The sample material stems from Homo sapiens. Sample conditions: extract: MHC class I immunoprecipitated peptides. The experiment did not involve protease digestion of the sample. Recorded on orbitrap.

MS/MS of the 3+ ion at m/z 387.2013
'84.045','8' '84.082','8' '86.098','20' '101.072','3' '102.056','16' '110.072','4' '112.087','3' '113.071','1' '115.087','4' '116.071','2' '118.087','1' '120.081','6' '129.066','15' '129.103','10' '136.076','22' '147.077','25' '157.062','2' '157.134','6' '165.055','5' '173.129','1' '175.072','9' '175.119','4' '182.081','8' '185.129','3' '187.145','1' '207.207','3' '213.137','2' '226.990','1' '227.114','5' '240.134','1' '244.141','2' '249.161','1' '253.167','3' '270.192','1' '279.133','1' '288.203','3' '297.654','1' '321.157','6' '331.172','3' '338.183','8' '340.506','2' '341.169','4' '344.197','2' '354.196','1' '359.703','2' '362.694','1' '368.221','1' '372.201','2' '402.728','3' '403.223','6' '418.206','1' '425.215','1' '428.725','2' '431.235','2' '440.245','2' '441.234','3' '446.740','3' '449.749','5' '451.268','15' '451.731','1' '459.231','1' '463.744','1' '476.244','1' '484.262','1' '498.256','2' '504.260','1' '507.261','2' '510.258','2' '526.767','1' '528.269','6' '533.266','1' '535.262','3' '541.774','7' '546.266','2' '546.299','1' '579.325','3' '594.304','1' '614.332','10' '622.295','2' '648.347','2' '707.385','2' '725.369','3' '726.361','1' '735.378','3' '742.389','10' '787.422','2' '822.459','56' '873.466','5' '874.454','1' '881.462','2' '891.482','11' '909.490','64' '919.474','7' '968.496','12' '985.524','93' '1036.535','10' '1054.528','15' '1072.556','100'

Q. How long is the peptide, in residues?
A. It contains 9 residues.

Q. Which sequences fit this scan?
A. SSSRQYLRY, 99%

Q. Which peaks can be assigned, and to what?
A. 84.045 Imm-Q-NH3 | 86.098 Imm-L/I | 101.072 Imm-Q | 112.087 Imm-R-NH3 | 136.076 Imm-Y | 147.077 a2 | 157.062 b2-H2O | 175.072 b2 | 182.081 y1 | 244.141 internal-SR | 270.192 internal-LR | 321.157 y2-NH3 | 331.172 internal-SSR | 338.183 y2 | 372.201 internal-SRQ | 418.206 b4 | 441.234 y6-NH3++ | 449.749 y6++ | 451.268 y3 | 459.231 internal-SSRQ | 484.262 y7-H2O++ | 528.269 y8-NH3++ | 535.262 internal-SRQY | 546.266 b5 | 614.332 y4 | 725.369 y5-NH3 | 742.389 y5 | 881.462 y6-NH3 | 968.496 y7-NH3 | 985.524 y7 | 1072.556 y8

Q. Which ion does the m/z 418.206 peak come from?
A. The signal at m/z 418.206 is annotated b4: the first 4 residues (SSSR), charge 1+.